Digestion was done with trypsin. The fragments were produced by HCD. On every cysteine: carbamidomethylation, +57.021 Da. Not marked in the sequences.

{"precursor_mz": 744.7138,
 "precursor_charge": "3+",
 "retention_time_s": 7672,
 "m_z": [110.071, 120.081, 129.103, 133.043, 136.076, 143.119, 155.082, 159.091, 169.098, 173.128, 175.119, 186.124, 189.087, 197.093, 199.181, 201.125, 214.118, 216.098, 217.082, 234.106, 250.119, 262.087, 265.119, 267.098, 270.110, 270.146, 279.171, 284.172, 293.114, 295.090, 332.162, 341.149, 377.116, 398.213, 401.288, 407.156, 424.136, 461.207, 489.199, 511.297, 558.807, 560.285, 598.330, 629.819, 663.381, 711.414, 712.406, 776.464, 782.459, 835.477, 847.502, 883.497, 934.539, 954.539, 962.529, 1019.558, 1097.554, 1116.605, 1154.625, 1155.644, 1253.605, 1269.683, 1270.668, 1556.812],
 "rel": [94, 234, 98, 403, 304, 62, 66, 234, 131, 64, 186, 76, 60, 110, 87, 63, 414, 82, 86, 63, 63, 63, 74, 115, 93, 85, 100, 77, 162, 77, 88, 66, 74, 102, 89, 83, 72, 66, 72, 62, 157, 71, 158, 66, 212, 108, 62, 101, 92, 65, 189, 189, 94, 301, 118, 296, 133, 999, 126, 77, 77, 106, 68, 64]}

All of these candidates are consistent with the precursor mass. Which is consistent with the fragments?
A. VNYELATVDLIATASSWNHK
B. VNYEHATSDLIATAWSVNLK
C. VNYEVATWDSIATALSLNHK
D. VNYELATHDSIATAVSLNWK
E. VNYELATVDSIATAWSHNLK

Answer C: VNYEVATWDSIATALSLNHK. Matched ions (b and y): 3 for A, 1 for B, 11 for C, 1 for D and 3 for E.

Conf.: very strong, 99%
Peak assignments:
284.172 y2
398.213 y3
511.297 y4
598.330 y5
711.414 y6
782.459 y7
883.497 y8
954.539 y9
1269.683 y12
1556.812 y14
214.118 b2
129.103 y1-18
197.093 b2-17
489.199 b4-17
186.124 a2
407.156 int(NYE)
110.071 imm. H
136.076 imm. Y
159.091 imm. W